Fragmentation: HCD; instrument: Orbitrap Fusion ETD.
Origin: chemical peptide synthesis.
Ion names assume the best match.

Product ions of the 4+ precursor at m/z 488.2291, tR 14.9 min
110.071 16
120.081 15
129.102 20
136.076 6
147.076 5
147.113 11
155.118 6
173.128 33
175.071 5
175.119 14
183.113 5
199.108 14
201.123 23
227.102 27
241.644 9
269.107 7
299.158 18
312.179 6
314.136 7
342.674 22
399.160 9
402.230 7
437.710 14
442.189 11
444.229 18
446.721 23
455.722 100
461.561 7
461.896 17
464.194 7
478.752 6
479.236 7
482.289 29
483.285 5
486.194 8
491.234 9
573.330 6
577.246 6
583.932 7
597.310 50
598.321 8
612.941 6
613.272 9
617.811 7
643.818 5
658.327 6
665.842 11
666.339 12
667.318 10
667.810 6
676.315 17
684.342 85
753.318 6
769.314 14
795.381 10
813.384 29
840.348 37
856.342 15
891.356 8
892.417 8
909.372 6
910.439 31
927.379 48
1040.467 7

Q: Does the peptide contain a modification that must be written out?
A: Yes. What should be reported: deamidation on N15.

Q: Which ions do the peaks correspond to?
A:
mz,ion
175.119,y1
312.179,y2
241.644,y4^2+
597.310,y5
299.158,y5^2+
684.342,y6
342.674,y6^2+
813.384,y7
910.439,y8
455.722,y8^2+
676.315,y13^2+
583.932,y17^3+
612.941,y18^3+
201.123,b2
1040.467,b11
667.318,y6-NH3
795.381,y7-H2O
446.721,y8-H2O^2+
183.113,b2-H2O
173.128,a2
147.076,internal SS-CO
175.071,internal SS
199.108,internal PE-CO
227.102,internal PE
314.136,internal PES
399.160,internal SSSH
442.189,internal PGSEA
110.071,imm H
598.321,y5 13C
613.272,y18^3+ 13C

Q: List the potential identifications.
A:
* LSSSSHPGSEAPESN(+0.98)GLHR - firm, 98%